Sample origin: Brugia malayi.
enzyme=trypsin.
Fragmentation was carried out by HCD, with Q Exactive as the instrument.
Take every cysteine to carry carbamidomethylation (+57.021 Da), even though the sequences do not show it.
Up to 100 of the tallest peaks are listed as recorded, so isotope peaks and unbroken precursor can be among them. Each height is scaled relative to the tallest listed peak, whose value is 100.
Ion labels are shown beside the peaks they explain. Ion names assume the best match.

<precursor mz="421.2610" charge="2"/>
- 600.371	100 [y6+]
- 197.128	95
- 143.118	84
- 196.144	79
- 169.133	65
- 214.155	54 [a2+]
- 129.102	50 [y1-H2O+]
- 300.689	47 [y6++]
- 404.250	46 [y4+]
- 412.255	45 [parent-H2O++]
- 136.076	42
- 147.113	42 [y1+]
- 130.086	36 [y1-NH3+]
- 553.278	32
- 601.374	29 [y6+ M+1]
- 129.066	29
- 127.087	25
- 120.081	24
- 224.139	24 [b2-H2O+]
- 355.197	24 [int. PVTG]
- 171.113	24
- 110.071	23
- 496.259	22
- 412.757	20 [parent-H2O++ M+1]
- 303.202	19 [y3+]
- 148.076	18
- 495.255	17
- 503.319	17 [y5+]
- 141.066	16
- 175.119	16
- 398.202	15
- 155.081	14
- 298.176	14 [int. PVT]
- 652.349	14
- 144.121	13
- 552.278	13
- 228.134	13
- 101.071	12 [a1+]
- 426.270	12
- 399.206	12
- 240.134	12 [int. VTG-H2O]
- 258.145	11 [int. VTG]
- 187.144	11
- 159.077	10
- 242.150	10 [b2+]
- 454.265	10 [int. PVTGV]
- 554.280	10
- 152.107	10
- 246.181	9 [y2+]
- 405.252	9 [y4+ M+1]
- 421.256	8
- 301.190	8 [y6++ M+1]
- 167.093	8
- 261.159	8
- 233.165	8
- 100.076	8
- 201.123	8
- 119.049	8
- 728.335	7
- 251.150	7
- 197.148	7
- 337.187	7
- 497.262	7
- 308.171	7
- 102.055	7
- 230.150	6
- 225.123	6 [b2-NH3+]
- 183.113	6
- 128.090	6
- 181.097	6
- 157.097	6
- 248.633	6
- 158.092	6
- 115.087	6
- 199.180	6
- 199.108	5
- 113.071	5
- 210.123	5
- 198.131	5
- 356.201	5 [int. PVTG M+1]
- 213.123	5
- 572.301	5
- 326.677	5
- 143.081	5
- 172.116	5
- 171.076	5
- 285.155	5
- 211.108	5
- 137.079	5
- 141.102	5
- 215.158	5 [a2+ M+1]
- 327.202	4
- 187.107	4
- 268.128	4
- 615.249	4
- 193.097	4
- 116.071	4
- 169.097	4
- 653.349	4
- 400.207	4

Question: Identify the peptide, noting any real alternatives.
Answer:
  QLPVTGVK [0.99]

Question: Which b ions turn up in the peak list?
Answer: b2.